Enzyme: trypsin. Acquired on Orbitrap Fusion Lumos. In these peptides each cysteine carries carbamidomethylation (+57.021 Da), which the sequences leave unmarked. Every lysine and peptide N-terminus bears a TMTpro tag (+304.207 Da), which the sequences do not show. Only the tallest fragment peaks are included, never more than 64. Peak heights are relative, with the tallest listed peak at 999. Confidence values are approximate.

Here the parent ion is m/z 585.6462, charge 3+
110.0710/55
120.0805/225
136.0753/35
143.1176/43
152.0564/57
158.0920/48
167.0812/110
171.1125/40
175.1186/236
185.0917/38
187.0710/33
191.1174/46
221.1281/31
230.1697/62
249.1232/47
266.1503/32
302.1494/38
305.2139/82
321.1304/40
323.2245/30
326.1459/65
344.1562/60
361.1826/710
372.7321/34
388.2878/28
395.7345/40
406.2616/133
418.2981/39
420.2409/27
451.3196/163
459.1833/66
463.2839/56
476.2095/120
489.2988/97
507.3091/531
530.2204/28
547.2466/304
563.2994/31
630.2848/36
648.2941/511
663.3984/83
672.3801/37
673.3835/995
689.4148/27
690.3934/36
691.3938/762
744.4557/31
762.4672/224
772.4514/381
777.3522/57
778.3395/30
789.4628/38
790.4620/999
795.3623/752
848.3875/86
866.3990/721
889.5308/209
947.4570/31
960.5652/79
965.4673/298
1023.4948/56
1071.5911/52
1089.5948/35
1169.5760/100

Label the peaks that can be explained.
| m/z | ion |
|---|---|
| 790.46 | b5 |
| 673.38 | b4-H2O |
| 691.39 | b4 |
| 795.36 | y7 |
| 866.40 | y8 |
| 361.18 | y3 |
| 507.31 | b2 |
| 648.29 | y6 |
| 772.45 | b5-H2O |
| 547.25 | y5 |
| 965.47 | y9 |
| 175.12 | y1 |
| 120.08 | immonium F |
| 762.47 | a5 |
| 889.53 | b6 |
| 406.26 | b1 |
| 476.21 | y4 |
| 167.08 | PS-H2O internal |
| 489.30 | b2-H2O |
| 848.39 | y8-H2O |
| 663.40 | a4 |
| 305.21 | whole tag |
| 960.57 | b7 |
| 459.18 | y4-NH3 |
| 344.16 | y3-NH3 |
| 777.35 | y7-H2O |
| 158.09 | y1-NH3 |
| 249.12 | FT internal |
| 143.12 | VA-CO internal |
| 171.11 | VA internal |
| 185.09 | PS internal |
| 630.28 | y6-H2O |
| 187.07 | AD internal |
| 221.13 | FT-CO internal |
| 947.46 | y9-H2O |
| 778.34 | y7-NH3 |
| 530.22 | y5-NH3 |

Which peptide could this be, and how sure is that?
TTPSVVAFTADGER 0.99

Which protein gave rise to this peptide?
Stress-70 protein, mitochondrial (Hspa9, P38647), residues 86 to 99.

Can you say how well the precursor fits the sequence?
The deviation from the calculated m/z of 585.6463 is -0.2 ppm.

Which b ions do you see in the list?
b1, b2, b4, b5, b6 and b7.